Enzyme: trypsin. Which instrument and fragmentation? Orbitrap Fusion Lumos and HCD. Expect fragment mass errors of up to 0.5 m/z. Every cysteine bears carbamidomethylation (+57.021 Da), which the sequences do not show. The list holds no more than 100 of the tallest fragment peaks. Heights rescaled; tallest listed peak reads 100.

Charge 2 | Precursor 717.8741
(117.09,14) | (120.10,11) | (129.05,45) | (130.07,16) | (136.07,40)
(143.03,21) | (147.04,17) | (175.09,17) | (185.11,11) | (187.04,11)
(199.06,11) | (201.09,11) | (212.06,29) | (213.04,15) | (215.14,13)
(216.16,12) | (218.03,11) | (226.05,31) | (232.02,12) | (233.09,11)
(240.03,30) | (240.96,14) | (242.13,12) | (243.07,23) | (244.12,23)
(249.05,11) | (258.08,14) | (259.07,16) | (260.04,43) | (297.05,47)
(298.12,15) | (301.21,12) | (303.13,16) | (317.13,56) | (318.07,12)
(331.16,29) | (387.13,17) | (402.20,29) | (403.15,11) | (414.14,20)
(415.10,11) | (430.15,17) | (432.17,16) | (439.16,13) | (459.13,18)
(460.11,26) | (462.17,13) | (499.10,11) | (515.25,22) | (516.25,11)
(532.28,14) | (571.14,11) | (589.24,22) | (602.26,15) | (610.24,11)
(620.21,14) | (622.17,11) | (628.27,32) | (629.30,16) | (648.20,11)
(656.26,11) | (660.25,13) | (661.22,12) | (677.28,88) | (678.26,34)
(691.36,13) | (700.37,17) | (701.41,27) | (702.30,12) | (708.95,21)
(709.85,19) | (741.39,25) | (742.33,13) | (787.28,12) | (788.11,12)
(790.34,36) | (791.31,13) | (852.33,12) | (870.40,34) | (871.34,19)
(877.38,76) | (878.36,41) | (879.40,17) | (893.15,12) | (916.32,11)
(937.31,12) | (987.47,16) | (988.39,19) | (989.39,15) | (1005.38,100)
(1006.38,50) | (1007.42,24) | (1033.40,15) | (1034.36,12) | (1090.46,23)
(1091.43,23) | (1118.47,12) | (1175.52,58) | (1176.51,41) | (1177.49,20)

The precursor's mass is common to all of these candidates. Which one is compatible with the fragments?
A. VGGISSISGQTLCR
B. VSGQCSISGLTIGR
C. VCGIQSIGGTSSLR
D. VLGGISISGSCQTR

Option C, VCGIQSIGGTSSLR. For the b and y ions, the match counts are 5 for A, 7 for B, 13 for C and 3 for D.

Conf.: confident
What each peak is: {"y1": 175.09, "a2": 232.02, "b2": 260.04, "b3": 317.13, "a4": 402.20, "b4": 430.15, "y9++": 439.16, "y4": 462.17, "y6-H2O": 602.26, "y6": 620.21, "b6-NH3": 628.27, "b6-NH3 13C": 629.30, "y7-NH3": 660.25, "y7": 677.28, "y7 13C": 678.26, "parent-H2O++": 708.95, "y8": 790.34, "y8 13C": 791.31, "y9": 877.38, "y9 13C": 878.36, "y10-H2O": 987.47, "y10-NH3": 988.39, "y10-NH3 13C": 989.39, "y10": 1005.38, "y10 13C": 1006.38, "y11": 1118.47, "y12": 1175.52, "y12 13C": 1176.51}